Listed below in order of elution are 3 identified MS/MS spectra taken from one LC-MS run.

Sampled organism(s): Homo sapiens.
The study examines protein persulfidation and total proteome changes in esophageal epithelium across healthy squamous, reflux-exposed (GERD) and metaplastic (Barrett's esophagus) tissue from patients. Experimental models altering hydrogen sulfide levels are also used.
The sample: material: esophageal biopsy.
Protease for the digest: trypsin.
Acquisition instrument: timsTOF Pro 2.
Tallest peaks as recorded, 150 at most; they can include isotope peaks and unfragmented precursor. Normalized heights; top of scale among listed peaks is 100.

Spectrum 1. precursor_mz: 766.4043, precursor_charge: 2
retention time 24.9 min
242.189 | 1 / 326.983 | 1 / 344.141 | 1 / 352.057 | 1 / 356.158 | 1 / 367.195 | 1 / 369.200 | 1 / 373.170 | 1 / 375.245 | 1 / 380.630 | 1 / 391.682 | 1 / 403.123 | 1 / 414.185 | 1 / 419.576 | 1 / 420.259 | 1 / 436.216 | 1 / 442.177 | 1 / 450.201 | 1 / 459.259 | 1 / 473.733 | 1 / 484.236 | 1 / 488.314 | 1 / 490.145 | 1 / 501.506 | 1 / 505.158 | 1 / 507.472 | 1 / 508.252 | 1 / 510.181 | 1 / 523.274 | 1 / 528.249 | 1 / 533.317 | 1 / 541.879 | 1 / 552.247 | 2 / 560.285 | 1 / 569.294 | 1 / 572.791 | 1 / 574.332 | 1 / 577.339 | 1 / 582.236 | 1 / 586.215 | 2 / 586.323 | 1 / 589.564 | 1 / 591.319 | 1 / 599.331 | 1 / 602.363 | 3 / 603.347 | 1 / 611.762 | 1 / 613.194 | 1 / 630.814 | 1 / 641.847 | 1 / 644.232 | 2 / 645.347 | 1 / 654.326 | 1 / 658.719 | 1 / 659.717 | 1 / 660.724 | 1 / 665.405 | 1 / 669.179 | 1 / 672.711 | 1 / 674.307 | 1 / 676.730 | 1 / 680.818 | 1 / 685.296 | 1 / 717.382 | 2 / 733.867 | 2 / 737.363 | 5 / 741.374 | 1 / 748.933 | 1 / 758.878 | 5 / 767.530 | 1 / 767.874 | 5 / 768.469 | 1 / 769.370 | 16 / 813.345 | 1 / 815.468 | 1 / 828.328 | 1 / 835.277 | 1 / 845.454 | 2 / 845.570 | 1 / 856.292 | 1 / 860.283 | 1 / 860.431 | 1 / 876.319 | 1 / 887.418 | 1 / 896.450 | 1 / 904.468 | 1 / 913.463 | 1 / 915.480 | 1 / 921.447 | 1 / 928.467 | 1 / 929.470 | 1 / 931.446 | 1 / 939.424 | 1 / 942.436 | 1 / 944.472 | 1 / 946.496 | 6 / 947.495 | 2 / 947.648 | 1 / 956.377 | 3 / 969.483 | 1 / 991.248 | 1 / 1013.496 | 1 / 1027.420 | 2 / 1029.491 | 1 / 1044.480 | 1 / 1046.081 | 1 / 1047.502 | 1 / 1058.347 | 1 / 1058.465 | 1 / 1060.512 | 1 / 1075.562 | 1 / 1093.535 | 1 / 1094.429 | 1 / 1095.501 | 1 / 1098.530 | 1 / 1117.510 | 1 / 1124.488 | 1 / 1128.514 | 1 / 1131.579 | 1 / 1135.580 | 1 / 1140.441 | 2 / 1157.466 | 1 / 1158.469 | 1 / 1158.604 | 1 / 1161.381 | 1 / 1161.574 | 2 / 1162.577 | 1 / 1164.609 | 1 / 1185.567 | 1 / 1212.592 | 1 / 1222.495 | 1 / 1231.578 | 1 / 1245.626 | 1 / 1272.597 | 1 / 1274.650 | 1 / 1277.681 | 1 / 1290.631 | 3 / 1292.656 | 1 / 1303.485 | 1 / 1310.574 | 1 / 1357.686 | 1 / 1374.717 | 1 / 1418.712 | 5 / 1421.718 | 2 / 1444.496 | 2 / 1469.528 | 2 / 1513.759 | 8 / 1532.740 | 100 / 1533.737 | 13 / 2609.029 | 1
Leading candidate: LKESQTQDNITVR, strong, 90%
Formula: C63H110N20O24
Error: -4.0 ppm
Protein: Regulator of nonsense transcripts 1 (UPF1, Q92900)
Taxon: Homo sapiens
Precursor neutral mass: 1530.794 Da
Peaks accounted for: 946.496 (y8); 1418.712 (y12); 602.363 (y5); 1290.631 (y11); 717.382 (y6); 845.454 (y7); 947.495 (y8 M+1); 1161.574 (y10); 488.314 (y4); 569.294 (b5-NH3); 586.323 (b5); 928.467 (y8-H2O); 1044.480 (b9); 242.189 (b2); 1162.577 (y10 M+1); 572.791 (y10-NH3++); 1272.597 (y11-H2O); 1357.686 (b12); 929.470 (y8-H2O M+1)

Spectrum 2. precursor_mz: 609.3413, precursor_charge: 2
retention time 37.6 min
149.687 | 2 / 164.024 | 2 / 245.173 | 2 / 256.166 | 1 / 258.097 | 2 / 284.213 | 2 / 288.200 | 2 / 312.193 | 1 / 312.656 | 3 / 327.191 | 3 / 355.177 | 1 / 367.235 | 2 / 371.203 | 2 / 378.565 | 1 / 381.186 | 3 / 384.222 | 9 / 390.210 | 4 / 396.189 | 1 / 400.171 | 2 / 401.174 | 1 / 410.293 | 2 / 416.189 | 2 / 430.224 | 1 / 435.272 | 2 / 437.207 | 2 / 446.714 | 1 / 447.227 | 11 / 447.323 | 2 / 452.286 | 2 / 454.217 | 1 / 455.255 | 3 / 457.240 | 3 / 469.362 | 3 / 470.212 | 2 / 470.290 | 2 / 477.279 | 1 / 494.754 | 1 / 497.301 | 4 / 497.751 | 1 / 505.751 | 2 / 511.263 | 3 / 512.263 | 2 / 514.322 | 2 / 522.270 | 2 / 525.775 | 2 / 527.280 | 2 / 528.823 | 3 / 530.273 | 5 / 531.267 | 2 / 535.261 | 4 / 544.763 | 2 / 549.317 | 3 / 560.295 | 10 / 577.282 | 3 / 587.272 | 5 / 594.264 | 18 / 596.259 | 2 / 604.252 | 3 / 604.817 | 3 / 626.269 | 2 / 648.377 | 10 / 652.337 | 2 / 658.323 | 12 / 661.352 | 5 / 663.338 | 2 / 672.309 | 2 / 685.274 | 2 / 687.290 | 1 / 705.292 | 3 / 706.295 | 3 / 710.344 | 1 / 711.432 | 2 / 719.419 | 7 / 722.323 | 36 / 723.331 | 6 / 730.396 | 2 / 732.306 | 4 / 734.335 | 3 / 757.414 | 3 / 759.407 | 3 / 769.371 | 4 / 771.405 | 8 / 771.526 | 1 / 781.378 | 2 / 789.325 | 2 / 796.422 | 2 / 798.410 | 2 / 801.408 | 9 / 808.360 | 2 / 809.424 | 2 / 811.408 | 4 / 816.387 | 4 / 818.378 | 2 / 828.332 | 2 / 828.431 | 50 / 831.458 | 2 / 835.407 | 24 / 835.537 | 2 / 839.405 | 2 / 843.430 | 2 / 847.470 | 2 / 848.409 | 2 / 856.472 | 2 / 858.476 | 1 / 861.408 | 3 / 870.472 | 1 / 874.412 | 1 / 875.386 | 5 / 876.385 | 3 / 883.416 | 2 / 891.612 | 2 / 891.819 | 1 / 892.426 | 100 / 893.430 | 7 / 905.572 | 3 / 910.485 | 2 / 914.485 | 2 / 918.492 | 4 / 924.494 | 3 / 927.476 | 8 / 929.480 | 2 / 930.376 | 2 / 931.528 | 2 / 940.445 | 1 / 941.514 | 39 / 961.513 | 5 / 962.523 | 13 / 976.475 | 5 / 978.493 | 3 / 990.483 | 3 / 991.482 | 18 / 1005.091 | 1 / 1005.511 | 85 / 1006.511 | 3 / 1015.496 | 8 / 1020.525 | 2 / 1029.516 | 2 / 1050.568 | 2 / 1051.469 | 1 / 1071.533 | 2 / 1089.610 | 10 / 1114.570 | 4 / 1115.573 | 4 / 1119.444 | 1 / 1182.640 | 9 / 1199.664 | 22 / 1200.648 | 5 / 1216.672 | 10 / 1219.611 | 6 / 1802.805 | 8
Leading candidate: QKNQAVNFLR, strong, 90%
Formula: C53H88N18O15
Error: +0.3 ppm
Protein: Charged multivesicular body protein 1b (CHMP1B, Q7LBR1)
Taxon: Homo sapiens
Precursor neutral mass: 1216.668 Da
Peaks accounted for: 1089.610 (y9); 648.377 (y5); 719.419 (y6); 961.513 (y8); 549.317 (y4); 847.470 (y7); 371.203 (b3); 435.272 (y3); 652.337 (b6-NH3); 288.200 (y2)
Probably co-isolated: NVIGLQM[Oxidation]GTNR [z=2] - 384.222 (b4); 390.210 (y3); 447.227 (y4); 594.264 (y5); 722.323 (y6); 835.407 (y7); 892.426 (y8); 1005.511 (y9)

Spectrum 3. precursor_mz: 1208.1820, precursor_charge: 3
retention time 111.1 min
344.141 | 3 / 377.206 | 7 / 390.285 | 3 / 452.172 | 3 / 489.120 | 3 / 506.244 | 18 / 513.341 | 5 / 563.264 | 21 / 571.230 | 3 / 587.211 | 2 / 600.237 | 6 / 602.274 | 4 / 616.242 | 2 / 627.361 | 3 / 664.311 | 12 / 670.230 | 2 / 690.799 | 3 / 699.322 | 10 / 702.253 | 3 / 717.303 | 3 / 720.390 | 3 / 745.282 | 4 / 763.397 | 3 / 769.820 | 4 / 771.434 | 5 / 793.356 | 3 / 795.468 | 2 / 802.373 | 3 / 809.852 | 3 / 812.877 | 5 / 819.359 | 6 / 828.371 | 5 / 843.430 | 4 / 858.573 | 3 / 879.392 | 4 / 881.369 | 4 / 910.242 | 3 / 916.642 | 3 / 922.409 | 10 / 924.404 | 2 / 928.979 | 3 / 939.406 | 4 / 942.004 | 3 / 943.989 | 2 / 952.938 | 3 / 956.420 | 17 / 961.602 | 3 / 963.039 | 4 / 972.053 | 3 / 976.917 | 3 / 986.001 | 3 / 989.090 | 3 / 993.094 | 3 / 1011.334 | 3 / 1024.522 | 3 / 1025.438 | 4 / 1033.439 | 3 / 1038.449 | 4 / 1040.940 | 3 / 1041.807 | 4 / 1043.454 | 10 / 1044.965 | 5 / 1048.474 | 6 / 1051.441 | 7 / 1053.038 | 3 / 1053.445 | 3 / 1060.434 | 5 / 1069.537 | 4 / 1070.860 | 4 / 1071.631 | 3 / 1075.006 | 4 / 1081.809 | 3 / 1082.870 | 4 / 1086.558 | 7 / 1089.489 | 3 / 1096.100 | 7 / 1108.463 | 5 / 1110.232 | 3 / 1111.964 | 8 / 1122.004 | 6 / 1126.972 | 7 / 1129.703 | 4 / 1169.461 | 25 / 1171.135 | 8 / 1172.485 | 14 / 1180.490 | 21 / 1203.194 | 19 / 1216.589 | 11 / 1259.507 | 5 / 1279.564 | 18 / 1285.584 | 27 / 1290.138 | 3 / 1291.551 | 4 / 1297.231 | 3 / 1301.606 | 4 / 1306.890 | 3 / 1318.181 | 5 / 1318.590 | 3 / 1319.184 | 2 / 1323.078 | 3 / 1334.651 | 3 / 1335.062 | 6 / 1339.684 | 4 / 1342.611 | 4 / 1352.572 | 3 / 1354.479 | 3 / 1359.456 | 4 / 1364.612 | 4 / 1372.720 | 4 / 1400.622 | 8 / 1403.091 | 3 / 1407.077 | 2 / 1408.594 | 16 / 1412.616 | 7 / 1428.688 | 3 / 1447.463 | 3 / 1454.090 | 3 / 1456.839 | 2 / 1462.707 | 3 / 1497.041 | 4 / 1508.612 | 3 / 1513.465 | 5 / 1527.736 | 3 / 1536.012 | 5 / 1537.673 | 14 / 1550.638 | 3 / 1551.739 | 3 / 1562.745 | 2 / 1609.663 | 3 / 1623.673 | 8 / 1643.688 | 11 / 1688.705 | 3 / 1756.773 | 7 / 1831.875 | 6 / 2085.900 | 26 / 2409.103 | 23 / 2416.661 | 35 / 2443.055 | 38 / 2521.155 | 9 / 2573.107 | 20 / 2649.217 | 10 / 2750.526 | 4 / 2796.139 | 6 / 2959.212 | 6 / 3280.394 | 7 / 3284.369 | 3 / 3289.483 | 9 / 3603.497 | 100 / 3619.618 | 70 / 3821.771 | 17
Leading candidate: [Acetyl]-ADIDNKEQSELDQDLDDVEEVEEEETGEETK, very strong, 99%
Formula: C146H228N36O71
Error: -2.6 ppm
Protein: Nucleosome assembly protein 1-like 1 (NAP1L1, P55209)
Taxon: Homo sapiens
Precursor neutral mass: 3621.524 Da
Peaks accounted for: 2443.055 (b21); 1285.584 (b11); 2085.900 (b18); 1169.461 (y20++); 1180.490 (y10); 563.264 (y5); 506.244 (y4); 1279.564 (y11); 956.420 (b8); 1408.594 (y12); 1172.485 (b10); 664.311 (y6); 1643.688 (b14); 1043.454 (b9); 699.322 (b6); 922.409 (y8); 1623.673 (b28++); 1111.964 (y19++); 1400.622 (b12); 1051.441 (y9); 1756.773 (b15); 377.206 (y3); 2959.212 (b25); 828.371 (b7); 1025.438 (b9-H2O); 939.406 (b8-NH3); 793.356 (y7); 1550.638 (b27-NH3++); 1454.090 (y25-NH3++); 1033.439 (y9-H2O); 809.852 (y14-H2O++); 571.230 (b5); 344.141 (DID internal); 1688.705 (y29-H2O++); 1407.077 (b24-NH3++)